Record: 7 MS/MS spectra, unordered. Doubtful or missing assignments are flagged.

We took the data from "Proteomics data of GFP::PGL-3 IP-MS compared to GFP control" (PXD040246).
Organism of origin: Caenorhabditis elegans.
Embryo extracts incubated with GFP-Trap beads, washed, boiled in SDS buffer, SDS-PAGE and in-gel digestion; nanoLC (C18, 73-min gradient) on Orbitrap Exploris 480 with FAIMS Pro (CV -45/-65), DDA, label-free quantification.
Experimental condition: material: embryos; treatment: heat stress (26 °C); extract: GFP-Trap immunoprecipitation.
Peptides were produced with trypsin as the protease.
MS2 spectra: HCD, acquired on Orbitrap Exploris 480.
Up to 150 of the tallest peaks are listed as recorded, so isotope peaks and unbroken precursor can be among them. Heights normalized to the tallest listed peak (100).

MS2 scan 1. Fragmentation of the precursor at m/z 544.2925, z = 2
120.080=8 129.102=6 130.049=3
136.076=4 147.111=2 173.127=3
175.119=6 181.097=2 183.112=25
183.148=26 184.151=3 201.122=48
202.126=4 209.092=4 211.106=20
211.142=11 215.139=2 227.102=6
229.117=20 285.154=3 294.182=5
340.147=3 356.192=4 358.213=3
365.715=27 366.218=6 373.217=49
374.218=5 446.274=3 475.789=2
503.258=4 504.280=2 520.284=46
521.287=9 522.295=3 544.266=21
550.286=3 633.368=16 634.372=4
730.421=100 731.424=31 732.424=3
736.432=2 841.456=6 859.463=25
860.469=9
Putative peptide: EVEPIFPTR
Est. probability: 0.99
Assigned peaks: 730.42 = y6 | 373.22 = y3 | 201.12 = a2 | 520.28 = y4 | 731.42 = y6 M+1 | 365.72 = y6^2 | 183.15 = int PI-CO | 859.46 = y7 | 211.11 = b2-H2O | 229.12 = b2 | 633.37 = y5 | 211.14 = int PI | 521.29 = y4 M+1 | 860.47 = y7 M+1 | 120.08 = immonium F | 227.10 = int EP | 366.22 = y6^2 M+1 | 841.46 = y7-H2O | 175.12 = y1 | 374.22 = y3 M+1 | 202.13 = a2 M+1 | 356.19 = y3-NH3 | 209.09 = int EP-H2O | 634.37 = y5 M+1 | 503.26 = y4-NH3 | 358.21 = int PIF | 522.30 = y4 M+2 | 550.29 = b5-H2O | 184.15 = int PI-CO M+1 | 340.15 = b3-H2O | 732.42 = y6 M+2

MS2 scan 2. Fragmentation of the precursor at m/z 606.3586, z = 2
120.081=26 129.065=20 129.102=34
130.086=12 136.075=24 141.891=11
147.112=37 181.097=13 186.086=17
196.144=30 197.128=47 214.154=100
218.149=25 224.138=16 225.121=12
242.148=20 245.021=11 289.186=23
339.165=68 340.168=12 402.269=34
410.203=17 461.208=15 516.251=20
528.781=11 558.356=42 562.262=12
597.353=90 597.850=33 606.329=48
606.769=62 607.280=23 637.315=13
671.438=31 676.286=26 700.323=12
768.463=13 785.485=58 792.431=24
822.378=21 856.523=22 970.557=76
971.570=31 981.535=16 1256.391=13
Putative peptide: QINANLGVLAAK
Est. probability: 0.99
Assigned peaks: 214.15 = a2 | 597.35 = parent-H2O^2 | 970.56 = y10 | 339.17 = b3-NH3 | 785.49 = y8 | 558.36 = y6 | 147.11 = y1 | 402.27 = y4 | 129.10 = y1-H2O | 597.85 = parent-H2O^2 M+1 | 671.44 = y7 | 218.15 = y2 | 792.43 = b8-H2O | 289.19 = y3 | 856.52 = y9 | 242.15 = b2 | 186.09 = int NA | 410.20 = b4-NH3 | 224.14 = b2-H2O | 768.46 = y8-NH3 | 340.17 = b3-NH3 M+1 | 130.09 = y1-NH3 | 225.12 = b2-NH3

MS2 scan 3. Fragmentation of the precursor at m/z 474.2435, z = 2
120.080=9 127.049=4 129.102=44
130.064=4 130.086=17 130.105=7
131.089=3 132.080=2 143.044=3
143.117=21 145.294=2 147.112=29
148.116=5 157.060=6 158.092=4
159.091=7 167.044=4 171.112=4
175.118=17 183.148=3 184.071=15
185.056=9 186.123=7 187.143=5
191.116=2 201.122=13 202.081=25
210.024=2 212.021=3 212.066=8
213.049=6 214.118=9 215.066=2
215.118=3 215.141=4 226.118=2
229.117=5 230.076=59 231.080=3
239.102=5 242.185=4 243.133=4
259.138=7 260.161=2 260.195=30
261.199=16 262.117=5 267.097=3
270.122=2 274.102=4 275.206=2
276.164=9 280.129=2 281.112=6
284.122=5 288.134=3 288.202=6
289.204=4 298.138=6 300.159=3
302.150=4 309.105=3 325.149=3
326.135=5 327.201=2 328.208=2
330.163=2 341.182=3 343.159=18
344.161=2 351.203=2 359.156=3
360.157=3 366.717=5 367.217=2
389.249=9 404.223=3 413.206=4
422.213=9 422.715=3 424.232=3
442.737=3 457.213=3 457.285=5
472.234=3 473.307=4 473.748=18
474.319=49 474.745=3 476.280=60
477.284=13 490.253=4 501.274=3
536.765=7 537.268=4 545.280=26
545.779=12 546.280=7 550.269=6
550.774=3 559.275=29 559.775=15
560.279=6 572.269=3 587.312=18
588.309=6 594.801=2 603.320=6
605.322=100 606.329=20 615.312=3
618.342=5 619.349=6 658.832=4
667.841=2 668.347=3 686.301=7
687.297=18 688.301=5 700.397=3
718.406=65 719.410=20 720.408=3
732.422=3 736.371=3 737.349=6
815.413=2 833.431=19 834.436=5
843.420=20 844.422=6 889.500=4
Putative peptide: NDLESLTR
Est. probability: 0.99
Assigned peaks: 605.32 = y5 | 718.41 = y6 | 476.28 = y4 | 230.08 = b2 | 202.08 = a2 | 606.33 = y5 M+1 | 719.41 = y6 M+1 | 833.43 = y7 | 587.31 = y5-H2O | 343.16 = b3 | 175.12 = y1 | 201.12 = int SL | 477.28 = y4 M+1 | 276.16 = y2 | 389.25 = y3 | 212.07 = b2-H2O | 259.14 = y2-NH3 | 213.05 = b2-NH3 | 326.14 = b3-NH3 | 834.44 = y7 M+1 | 229.12 = int DL | 243.13 = int LE | 158.09 = y1-NH3 | 231.08 = b2 M+1 | 325.15 = b3-H2O | 720.41 = y6 M+2 | 700.40 = y6-H2O | 815.41 = y7-H2O | 330.16 = int LES | 344.16 = b3 M+1

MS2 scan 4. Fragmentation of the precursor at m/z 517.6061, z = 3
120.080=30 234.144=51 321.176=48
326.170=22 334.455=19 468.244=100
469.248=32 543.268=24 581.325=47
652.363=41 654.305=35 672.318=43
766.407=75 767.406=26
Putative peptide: QLTAEELNAIFSSK
Est. probability: 0.99
Assigned peaks: 468.24 = y4 | 766.41 = y7 | 234.14 = y2 | 321.18 = y3 | 581.33 = y5 | 672.32 = b6 | 652.36 = y6 | 654.31 = b6-H2O | 469.25 = y4 M+1 | 120.08 = immonium F | 767.41 = y7 M+1 | 326.17 = b3-NH3

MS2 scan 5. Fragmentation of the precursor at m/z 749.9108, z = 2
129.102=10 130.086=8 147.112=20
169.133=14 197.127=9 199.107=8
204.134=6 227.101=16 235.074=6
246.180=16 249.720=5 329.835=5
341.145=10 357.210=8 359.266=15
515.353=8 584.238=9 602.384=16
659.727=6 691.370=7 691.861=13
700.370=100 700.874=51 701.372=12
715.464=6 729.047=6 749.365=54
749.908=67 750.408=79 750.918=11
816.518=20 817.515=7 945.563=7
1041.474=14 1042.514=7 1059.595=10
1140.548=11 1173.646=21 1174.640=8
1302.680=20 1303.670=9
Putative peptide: VPENNETISGVLVK
Est. probability: 0.99
Assigned peaks: 700.37 = y13^2 | 750.41 = parent^2 M+1 | 749.91 = parent^2 | 700.87 = y13^2 M+1 | 1173.65 = y11 | 147.11 = y1 | 1302.68 = y12 | 816.52 = y8 | 246.18 = y2 | 602.38 = y6 | 227.10 = int PE | 359.27 = y3 | 1041.47 = b10 | 169.13 = a2 | 691.86 = y13-NH3^2 | 701.37 = y13^2 M+2 | 1140.55 = b11 | 129.10 = y1-H2O | 341.15 = int PEN | 1059.60 = y10 | 197.13 = b2 | 199.11 = int PE-CO | 1174.64 = y11 M+1 | 130.09 = y1-NH3 | 515.35 = y5 | 357.21 = int ISGV | 691.37 = y13-H2O^2 | 817.52 = y8 M+1 | 945.56 = y9 | 715.46 = y7

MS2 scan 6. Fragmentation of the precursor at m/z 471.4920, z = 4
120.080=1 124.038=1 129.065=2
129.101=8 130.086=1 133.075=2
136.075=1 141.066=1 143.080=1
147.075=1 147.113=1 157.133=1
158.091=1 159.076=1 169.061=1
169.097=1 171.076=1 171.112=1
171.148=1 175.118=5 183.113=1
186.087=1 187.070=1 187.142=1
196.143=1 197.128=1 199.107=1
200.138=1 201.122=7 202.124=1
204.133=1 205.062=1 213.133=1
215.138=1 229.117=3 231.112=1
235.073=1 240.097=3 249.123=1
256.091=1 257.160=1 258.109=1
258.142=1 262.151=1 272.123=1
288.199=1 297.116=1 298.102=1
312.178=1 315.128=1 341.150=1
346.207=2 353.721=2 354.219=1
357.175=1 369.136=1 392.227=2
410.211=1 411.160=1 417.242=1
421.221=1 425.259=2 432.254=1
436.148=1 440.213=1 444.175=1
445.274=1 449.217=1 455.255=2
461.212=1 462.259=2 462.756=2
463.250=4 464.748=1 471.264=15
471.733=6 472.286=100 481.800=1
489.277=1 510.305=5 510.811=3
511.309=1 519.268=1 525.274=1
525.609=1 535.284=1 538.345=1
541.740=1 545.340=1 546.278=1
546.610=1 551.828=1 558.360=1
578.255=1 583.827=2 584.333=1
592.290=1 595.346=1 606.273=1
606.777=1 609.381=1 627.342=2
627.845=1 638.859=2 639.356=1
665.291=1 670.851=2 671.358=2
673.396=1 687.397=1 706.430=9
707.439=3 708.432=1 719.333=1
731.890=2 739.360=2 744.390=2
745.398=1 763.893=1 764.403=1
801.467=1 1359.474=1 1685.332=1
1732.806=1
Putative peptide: VEQGESSM[Oxidation]GGAKPALLHR
Est. probability: 0.99
Assigned peaks: 706.43 = y6 | 201.12 = a2 | 510.31 = y10^2 | 175.12 = y1 | 707.44 = y6 M+1 | 510.81 = y10^2 M+1 | 229.12 = b2 | 425.26 = y3 | 670.85 = y13^2 | 671.36 = y13^2 M+1 | 627.34 = y12^2 | 731.89 = y15-CH4SO^2 | 638.86 = y13-CH4SO^2 | 353.72 = y6^2 | 583.83 = y11^2 | 627.85 = y12^2 M+1 | 609.38 = y5 | 551.83 = y11-CH4SO^2 | 511.31 = y10^2 M+2 | 639.36 = y13-CH4SO^2 M+1 | 584.33 = y11^2 M+1 | 354.22 = y6^2 M+1 | 481.80 = y9^2 | 538.35 = y4 | 312.18 = y2 | 158.09 = y1-NH3 | 763.89 = y15^2 | 315.13 = int EQG | 257.16 = int GAK | 357.18 = b3 | 202.12 = a2 M+1 | 186.09 = int GGA | 213.13 = y3^2

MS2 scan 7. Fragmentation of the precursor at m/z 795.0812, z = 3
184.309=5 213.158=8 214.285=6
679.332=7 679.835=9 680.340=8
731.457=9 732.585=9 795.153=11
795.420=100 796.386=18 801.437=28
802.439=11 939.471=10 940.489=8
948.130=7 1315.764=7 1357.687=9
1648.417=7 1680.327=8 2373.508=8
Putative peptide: IVAPVVQSMTPEGC[Carbamidomethyl]IPDEILSK
Est. probability: 0.60
Assigned peaks: 801.44 = y7 | 802.44 = y7 M+1 | 679.84 = y12^2 M+1 | 1357.69 = y12 | 680.34 = y12^2 M+2 | 213.16 = b2 | 679.33 = y12^2